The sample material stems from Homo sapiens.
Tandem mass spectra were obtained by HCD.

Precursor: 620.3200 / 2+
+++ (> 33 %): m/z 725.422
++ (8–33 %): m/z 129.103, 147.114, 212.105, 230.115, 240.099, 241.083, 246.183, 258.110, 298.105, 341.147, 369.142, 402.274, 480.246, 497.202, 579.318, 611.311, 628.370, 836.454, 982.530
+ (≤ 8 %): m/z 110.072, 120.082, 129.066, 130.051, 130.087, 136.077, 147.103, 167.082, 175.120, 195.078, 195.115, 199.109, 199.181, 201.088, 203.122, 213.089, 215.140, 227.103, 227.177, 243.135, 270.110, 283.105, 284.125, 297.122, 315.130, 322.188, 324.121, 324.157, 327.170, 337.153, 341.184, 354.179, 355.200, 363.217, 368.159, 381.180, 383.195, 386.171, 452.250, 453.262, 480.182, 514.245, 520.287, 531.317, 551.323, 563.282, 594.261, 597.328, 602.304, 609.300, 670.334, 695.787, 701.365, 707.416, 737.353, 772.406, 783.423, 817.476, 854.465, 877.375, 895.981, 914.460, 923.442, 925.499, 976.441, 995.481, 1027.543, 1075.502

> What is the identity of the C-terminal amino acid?
Residue: lysine (K).

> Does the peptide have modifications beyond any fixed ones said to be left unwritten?
No, none to report.

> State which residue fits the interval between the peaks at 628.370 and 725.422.
Spacing 97.052 -> proline (P), residue mass 97.053.

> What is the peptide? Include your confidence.
QEGAEPPEGVVK (prob. 0.99)

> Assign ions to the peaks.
{"725.422": "y7", "611.311": "precursor-18(2+)", "298.105": "b3-17", "982.530": "y10", "497.202": "b5-18", "628.370": "y6", "129.103": "y1-18", "241.083": "b2-17", "369.142": "b4-17", "258.110": "b2", "147.114": "y1", "579.318": "int PPEGVV", "240.099": "b2-18", "836.454": "y8-18", "480.246": "int PPEGV", "230.115": "a2", "402.274": "y4", "246.183": "y2", "363.217": "y7(2+)", "976.441": "b10-18", "368.159": "b4-18", "707.416": "y7-18", "877.375": "b9-18", "129.066": "int GA", "854.465": "y8", "227.103": "int EP", "381.180": "int PPEG", "130.087": "y1-17", "201.088": "int AE", "383.195": "int PEGV", "284.125": "int PEG", "324.157": "int EPP", "1075.502": "b11-18", "925.499": "y9", "199.109": "int EP-28", "531.317": "y5", "386.171": "b4", "315.130": "b3", "594.261": "b6-18", "297.122": "b3-18", "195.115": "int PP"}